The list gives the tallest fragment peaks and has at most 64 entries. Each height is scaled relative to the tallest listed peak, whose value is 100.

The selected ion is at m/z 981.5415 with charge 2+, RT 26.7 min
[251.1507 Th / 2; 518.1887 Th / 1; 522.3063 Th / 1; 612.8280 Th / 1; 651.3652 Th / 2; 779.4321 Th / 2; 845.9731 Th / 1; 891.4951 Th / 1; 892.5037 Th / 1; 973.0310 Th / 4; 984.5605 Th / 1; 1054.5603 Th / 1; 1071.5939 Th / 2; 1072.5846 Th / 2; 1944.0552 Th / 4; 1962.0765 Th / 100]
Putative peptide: GTIHLQQLPNNSPSSLKK (60%)
Observed mass: 1961.068 Da
Annotated peaks:
[251.1507 Th / 2 [n/a]; 518.1887 Th / 1 [n/a]; 522.3063 Th / 1 [b5]; 612.8280 Th / 1 [n/a]; 651.3652 Th / 2 [n/a]; 779.4321 Th / 2 [n/a]; 845.9731 Th / 1 [y15++]; 891.4951 Th / 1 [b8]; 892.5037 Th / 1 [b8 isotope]; 973.0310 Th / 4 [prec-NH3++]; 984.5605 Th / 1 [n/a]; 1054.5603 Th / 1 [y10-NH3]; 1071.5939 Th / 2 [y10]; 1072.5846 Th / 2 [n/a]; 1944.0552 Th / 4 [n/a]; 1962.0765 Th / 100 [prec]]

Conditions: Source species: Caulobacter vibrioides NA1000. The peptides come from proteins digested with trypsin. The peptides were measured on timsTOF Pro.